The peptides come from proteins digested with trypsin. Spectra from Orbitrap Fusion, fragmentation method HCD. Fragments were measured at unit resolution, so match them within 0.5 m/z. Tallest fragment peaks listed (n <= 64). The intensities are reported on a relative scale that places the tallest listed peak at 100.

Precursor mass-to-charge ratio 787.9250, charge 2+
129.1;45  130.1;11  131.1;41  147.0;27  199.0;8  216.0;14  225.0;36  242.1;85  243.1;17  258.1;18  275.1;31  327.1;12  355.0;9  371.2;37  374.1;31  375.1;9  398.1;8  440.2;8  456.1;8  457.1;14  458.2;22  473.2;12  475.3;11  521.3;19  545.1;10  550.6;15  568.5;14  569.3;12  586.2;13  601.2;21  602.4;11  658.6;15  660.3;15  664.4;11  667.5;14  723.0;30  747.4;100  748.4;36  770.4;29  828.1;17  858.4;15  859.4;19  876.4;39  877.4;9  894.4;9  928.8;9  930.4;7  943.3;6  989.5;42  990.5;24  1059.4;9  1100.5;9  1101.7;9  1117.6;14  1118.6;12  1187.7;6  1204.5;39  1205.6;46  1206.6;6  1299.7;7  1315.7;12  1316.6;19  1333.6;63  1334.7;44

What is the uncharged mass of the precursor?
(m/z − 1.00728) × 2 = 1573.835 Da.

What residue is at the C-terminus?
That is lysine (K).

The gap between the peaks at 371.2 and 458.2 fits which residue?
Here the gap is 87.0, a match for serine (S) with its residue mass of 87.0.

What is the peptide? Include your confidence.
LQESQLEPEFVKK [very strong, 99%]

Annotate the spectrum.
y6 (747.4) | b2 (242.1) | y11 (1333.6) | y1-H2O (129.1) | y11 iso1 (1334.7) | y8 (989.5) | y10 (1204.5) | y7 (876.4) | b3 (371.2) | b2-NH3 (225.0) | y6 iso1 (748.4) | y2 (275.1) | y3 or y6²⁺ (374.1) | y1 (147.0) | y8 iso1 (990.5) | b4 (458.2) | y7-NH3 (859.4) | y11-NH3 (1316.6) | y4 (521.3) | y2-NH3 (258.1) | y7-H2O (858.4) | y11²⁺ (667.5) | y9 (1117.6) | b5 (586.2) | y9 iso1 (1118.6) | y11-H2O (1315.7) | b5-NH3 (569.3) | y9-NH3 (1100.5) | y7 iso1 (877.4) | b4-H2O (440.2) | y10-NH3 (1187.7)

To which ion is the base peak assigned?
The peak at m/z 747.4 is y6: the last 6 residues (PEFVKK), charge 1+.

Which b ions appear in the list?
b2, b3, b4 and b5.

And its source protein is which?
Guanylate-binding protein 1-like (LOC108695919, A0A8J1L7R1), residues 390 to 402 (other genes whose proteins hold it: 1).

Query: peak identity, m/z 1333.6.
m/z 1333.6 corresponds to y11, i.e. the last 11 residues (ESQLEPEFVKK), charge 1+.